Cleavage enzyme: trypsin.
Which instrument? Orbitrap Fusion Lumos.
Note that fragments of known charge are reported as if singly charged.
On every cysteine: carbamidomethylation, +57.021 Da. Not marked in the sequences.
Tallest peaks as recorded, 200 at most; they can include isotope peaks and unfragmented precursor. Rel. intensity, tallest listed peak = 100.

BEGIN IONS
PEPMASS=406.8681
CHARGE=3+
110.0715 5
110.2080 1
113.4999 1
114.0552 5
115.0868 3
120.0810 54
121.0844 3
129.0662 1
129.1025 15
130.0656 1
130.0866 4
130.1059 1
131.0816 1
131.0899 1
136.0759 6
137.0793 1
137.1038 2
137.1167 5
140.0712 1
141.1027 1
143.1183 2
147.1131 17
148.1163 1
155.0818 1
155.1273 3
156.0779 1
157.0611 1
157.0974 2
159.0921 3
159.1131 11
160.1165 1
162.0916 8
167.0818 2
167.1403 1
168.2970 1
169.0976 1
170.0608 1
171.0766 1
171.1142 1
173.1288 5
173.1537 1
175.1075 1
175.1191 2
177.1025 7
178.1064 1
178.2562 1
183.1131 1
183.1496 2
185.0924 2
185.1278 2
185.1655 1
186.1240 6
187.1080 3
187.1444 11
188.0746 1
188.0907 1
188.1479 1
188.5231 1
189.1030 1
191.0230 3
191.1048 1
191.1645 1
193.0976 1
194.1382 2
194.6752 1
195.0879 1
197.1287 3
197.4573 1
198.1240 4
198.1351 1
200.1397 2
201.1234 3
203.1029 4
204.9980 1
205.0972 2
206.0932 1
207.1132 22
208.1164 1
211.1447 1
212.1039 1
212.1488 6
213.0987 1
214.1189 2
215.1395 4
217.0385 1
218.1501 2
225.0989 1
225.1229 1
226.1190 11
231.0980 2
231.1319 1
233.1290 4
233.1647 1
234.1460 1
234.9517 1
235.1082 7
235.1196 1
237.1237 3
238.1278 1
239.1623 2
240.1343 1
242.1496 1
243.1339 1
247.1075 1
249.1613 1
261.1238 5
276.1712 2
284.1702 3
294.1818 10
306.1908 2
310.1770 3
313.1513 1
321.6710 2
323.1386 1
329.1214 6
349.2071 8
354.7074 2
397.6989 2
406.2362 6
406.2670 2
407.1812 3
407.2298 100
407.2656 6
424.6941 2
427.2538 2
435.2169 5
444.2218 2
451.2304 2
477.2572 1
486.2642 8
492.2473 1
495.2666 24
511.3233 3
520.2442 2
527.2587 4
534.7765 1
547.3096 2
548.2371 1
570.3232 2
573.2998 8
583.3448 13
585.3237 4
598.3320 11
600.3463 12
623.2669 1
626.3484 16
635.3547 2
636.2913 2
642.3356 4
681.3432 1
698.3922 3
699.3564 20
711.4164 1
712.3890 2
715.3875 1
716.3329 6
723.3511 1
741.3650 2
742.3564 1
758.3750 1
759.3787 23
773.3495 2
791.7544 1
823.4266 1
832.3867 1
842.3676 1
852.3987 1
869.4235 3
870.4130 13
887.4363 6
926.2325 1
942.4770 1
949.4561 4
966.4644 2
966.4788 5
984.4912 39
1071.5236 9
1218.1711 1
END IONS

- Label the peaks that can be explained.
  imm F (120.0810), y8 (984.4912), y6 (759.3787), a2 (207.1132), y7-NH3 (870.4130), y9 (1071.5236), y3 (349.2071), y4 (486.2642), y5 (573.2998), b2 (235.1082), y7 (887.4363), y2 (212.1488), y8-H2O (966.4788), y7-H2O 2+ (435.2169), y1-H2O (137.1167), imm H (110.0715), y9-H2O 2+ (527.2587), y1 (155.1273), imm F isotope (121.0844), imm W (159.0921), y7-H2O (869.4235), y6-H2O (741.3650), y2-H2O (194.1382), int(PQWSH) (636.2913), y7 2+ (444.2218), int(PQWSHH) (773.3495), a2 isotope (208.1164), int(WSHH) (548.2371), int(SPQ) (313.1513), y6-NH3 (742.3564), y3 2+ (175.1075)

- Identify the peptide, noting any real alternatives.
    FSPQWSHHGK(+8) (firm, 99%)

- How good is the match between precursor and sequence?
  Error +0.3 ppm vs. calculated m/z 406.8680.

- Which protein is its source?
  B-cell receptor CD22 (CD22, P20273), residues 206 to 215.

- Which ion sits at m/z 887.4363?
  m/z 887.4363, ion y7, the last 7 residues (QWSHHGK), charge 1+.

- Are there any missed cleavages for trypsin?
  There are none.